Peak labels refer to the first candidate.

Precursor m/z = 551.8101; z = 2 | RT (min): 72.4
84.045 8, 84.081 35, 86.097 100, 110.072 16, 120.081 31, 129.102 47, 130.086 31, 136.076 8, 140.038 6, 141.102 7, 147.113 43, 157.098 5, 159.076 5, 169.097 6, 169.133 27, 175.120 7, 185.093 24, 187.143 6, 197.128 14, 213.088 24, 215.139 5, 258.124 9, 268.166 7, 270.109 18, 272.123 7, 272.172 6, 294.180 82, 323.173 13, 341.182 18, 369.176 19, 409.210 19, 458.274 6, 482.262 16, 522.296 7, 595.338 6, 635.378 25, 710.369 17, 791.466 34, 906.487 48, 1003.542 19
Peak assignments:
- 147.113: y1 +K
- 294.180: y2 +F
- 409.210: y3 +D
- 522.296: y4 +I
- 635.378: y5 +L
- 791.466: y7 +GV
- 906.487: y8 +D
- 1003.542: y9 +P
- 197.128: b2 +VP
- 369.176: b4 +DG
- 129.102: y1-H2O
- 130.086: y1-NH3
- 169.133: a2
- 341.182: a4
- 157.098: internal GV
- 185.093: internal PD-CO
- 213.088: internal PD
- 270.109: internal PDG
- 272.123: internal DGV
- 482.262: internal PDGVL
- 84.081: imm. K-NH3
- 86.097: imm. L/I
- 120.081: imm. F
What it could be:
1. VPDGVLIDFK (0.99)
Formula: C52H83N11O15 | Error: -1.2 ppm | Intensity explained: 83% | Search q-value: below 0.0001 | Order not fixed by the main ion series: none

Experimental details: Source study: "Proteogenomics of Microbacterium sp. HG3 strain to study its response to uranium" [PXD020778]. The biological material was derived from Microbacterium sp. The study examines the proteome of Microbacterium sp. HG3 exposed to 10 µM uranyl nitrate compared with unexposed control cultures. Samples were taken 30 min, 4 h and 24 h after exposure, and spectra were searched against a protein database derived from the strain's complete genome. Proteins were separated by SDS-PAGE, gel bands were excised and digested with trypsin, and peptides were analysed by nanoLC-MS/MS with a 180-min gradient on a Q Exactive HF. Proteins were digested with trypsin. Instrument = Q Exactive HF.